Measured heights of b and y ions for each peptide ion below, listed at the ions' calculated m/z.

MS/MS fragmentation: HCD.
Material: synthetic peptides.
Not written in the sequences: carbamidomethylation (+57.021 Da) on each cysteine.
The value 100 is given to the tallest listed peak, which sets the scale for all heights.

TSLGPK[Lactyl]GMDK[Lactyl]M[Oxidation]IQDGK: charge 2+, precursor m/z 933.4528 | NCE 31
147.113[11] = y1
189.087[28] = b2
204.134[52] = y2
302.171[1] = b3
319.161[44] = y3
359.193[14] = b4
447.220[42] = y4
560.304[28] = y5
577.265[1] = y9^2+
656.361[14] = b6
705.834[6] = y11^2+
707.339[17] = y6
713.383[2] = b7
754.360[100] = y12^2+
782.871[43] = y13^2+
831.889[1] = b14^2+
839.413[32] = y14^2+
882.929[2] = y15^2+
907.455[31] = y7
959.450[1] = b9
1022.482[15] = y8
1153.523[13] = y9
1210.544[74] = y10
1306.602[1] = b11
1410.660[4] = y11
1419.686[1] = b12
1507.713[10] = y12
1547.744[1] = b13
1564.734[9] = y13
1764.851[1] = y15

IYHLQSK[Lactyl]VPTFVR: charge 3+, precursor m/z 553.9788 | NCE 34
175.119[12] = y1
274.187[2] = y2
310.182[16] = y5^2+
414.214[16] = b3
421.256[7] = y3
471.756[2] = b7^2+
522.303[15] = y4
527.298[8] = b4
619.356[100] = y5
655.356[11] = b5
718.425[7] = y6
742.388[9] = b6
918.541[1] = y7
942.504[9] = b7
1041.573[3] = b8
1246.715[1] = y10

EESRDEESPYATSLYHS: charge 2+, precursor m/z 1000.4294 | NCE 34
243.109[100] = y2
406.172[24] = y3
519.256[11] = y4
617.253[15] = b5
875.338[27] = b7
962.370[20] = b8
1222.486[12] = b10
1293.523[21] = b11
1481.603[14] = b13
1594.687[13] = b14
1757.750[29] = b15

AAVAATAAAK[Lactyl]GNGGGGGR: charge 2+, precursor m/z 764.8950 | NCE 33
143.081[11] = b2
175.119[100] = y1
242.150[35] = b3
313.187[23] = b4
592.307[28] = b14^2+
631.291[34] = y8
831.407[15] = y9
902.444[20] = y10
973.481[13] = y11
1044.518[15] = y12
1183.607[37] = b14